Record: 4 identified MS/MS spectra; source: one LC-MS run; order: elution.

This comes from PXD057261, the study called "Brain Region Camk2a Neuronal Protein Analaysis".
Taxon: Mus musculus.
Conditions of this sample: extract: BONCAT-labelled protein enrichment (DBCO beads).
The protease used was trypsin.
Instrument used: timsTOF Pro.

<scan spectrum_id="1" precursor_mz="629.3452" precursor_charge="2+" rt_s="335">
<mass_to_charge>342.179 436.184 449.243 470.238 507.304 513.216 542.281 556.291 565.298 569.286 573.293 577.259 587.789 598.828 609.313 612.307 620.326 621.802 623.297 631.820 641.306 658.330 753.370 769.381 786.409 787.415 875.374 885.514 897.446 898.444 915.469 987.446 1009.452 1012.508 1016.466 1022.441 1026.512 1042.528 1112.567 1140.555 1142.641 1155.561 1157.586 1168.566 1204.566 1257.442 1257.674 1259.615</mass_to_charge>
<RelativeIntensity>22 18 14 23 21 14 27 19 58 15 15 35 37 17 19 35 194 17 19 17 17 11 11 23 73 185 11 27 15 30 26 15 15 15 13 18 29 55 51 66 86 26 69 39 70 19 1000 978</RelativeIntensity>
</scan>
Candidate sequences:
#1 DEKPRKEEVK | 0.90
Stretches of unproven order: P4-E8
Annotation: y8^2 = 507.304, b9^2 = 556.291, parent-H2O^2 = 620.326, y7 = 885.514, b8 = 1012.508, y9 = 1142.641, parent = 1257.674

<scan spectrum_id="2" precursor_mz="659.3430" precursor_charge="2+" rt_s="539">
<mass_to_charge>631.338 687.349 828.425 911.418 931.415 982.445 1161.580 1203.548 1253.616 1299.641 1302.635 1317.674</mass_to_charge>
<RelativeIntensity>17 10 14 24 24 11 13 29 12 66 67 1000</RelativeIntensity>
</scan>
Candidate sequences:
#1 RLSQSDEDVIR | 0.90
Stretches of unproven order: L2-D6, E7-D8, V9-R11
Annotation: y5 = 631.338, b6 = 687.349, b8 = 931.415, y10 = 1161.580, parent = 1317.674

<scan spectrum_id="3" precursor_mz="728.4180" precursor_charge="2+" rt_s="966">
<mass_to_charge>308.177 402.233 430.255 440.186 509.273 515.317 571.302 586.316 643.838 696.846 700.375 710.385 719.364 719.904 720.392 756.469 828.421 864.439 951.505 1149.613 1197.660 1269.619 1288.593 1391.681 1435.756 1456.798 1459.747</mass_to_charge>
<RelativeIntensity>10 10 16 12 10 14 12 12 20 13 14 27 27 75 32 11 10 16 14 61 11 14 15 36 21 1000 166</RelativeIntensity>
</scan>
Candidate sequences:
#1 KESLQNQLINIR | 0.90
Stretches of unproven order: K1-Q5, L8-R12
Annotation: b5 = 586.316, b6 = 700.375, parent-NH3^2 = 719.904, y6 = 756.469, b7 = 828.421

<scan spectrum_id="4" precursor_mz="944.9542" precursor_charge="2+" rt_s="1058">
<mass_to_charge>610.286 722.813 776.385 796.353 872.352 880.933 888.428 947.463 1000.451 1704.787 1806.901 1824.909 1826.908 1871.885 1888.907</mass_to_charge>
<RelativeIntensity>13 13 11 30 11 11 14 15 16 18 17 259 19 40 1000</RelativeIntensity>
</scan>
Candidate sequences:
#1 LAIFTDDIKM(ox)DSQM(ox)TK | 0.90
Stretches of unproven order: T5-D7, M10-D11, S12-K16
Annotation: y5 = 610.286, y12^2 = 722.813, b7 = 776.385, y13^2 = 796.353, y7 = 872.352, y15^2 = 888.428, y8 = 1000.451, y14 = 1704.787, parent = 1888.907